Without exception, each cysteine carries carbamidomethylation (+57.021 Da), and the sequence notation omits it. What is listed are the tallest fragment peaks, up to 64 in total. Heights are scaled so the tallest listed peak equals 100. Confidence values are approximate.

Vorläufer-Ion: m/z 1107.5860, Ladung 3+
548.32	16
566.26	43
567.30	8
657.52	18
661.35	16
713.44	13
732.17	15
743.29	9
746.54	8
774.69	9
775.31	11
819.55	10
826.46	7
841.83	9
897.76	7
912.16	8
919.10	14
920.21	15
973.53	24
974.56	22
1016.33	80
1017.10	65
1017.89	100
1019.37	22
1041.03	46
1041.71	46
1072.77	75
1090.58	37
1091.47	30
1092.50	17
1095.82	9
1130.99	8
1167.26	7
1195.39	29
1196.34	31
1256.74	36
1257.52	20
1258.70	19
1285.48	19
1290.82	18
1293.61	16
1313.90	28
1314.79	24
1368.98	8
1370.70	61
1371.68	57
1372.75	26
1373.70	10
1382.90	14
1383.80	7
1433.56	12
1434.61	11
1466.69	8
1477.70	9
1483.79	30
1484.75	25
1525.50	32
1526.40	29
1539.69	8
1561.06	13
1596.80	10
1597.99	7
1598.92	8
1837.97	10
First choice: TVAPSTCSKPTCPPPE(me)LLGGPSVFIFPPKPK - very likely
Elemental formula: C153H242N36O42S2
Calculated monoisotopic mass: 3319.7349 Da
Precursor error: +0.4 ppm
What each peak is: 566.26 [y5] | 713.44 [y6 +F] | 826.46 [y7 +I] | 973.53 [y8 +F] | 1072.77 [y9 +V] | 1256.74 [y11 +PS] | 1313.90 [y12 +G] | 657.52 [y12^2+] | 1370.70 [y13 +G] | 1483.79 [y14 +L] | 1596.80 [y15 +L] | 919.10 [y17^2+ +PE(me)] | 1016.33 [y19^2+ +PP] | 1195.39 [y22^2+ +PTC] | 1382.90 [y25^2+ +CSK] | 1433.56 [y26^2+ +T] | 1525.50 [y28^2+ +PS] | 1561.06 [y29^2+ +A] | 1041.03 [y29^3+] | 743.29 [b14^2+] | 1837.97 [b17 +PE(me)L] | 1539.69 [b29^2+] | 548.32 [y5-18] | 1368.98 [b26-18^2+] | 567.30 [y5 M+1] | 1314.79 [y12 M+1] | 1371.68 [y13 M+1] | 1597.99 [y15 M+1]

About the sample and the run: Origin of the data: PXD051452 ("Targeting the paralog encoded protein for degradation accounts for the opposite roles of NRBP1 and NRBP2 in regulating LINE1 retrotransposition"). In terms of species, the sample is from Homo sapiens. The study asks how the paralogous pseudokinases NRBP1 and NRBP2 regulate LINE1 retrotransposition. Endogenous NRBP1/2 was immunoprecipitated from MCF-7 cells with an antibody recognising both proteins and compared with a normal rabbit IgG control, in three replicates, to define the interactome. Sample conditions: strain: MCF-7; material: cells; extract: immunoprecipitate, in-gel trypsin digest. The peptides result from digestion with trypsin. Fragment masses are of low resolution, good to about 0.5 m/z.